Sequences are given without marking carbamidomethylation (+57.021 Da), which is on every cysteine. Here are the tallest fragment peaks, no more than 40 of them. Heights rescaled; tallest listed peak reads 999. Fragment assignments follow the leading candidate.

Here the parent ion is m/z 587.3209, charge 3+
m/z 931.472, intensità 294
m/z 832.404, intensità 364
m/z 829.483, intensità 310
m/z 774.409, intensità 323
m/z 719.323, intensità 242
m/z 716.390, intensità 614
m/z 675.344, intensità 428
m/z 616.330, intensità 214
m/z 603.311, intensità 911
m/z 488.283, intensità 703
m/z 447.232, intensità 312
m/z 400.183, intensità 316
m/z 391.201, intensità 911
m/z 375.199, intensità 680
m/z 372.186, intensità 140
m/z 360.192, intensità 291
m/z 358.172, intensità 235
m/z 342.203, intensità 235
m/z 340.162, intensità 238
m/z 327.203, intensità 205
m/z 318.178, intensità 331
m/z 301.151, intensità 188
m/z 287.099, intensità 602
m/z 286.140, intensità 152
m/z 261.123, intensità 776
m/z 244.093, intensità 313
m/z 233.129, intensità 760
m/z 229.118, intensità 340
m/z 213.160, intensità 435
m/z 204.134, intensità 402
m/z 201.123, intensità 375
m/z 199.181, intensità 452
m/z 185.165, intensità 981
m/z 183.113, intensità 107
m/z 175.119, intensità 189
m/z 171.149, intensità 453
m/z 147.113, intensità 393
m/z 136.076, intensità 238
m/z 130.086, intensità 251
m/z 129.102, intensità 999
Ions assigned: 147.113 -> y1 | 204.134 -> y2 | 318.178 -> y3 | 375.199 -> y4 | 488.283 -> y5 | 603.311 -> y6 | 716.390 -> y7 | 829.483 -> y8 | 719.323 -> b7 | 832.404 -> b8 | 931.472 -> b9 | 129.102 -> y1-H2O | 130.086 -> y1-NH3 | 301.151 -> y3-NH3 | 358.172 -> y4-NH3 | 286.140 -> int DLG | 342.203 -> int LID | 400.183 -> int DLGN
Possible peptides:
1) TDKGETSLVLIDLGNGK | very strong, 99%
Error: +2.6 ppm
Bond coverage: 10 of 16
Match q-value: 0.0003
Measured neutral mass: 1758.941 Da

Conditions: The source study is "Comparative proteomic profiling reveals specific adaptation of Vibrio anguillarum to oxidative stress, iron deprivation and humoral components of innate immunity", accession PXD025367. The sample under study is from Vibrio anguillarum. Protein digestion was performed with trypsin. Mass spectrometer: Q Exactive. Fragmentation method: HCD.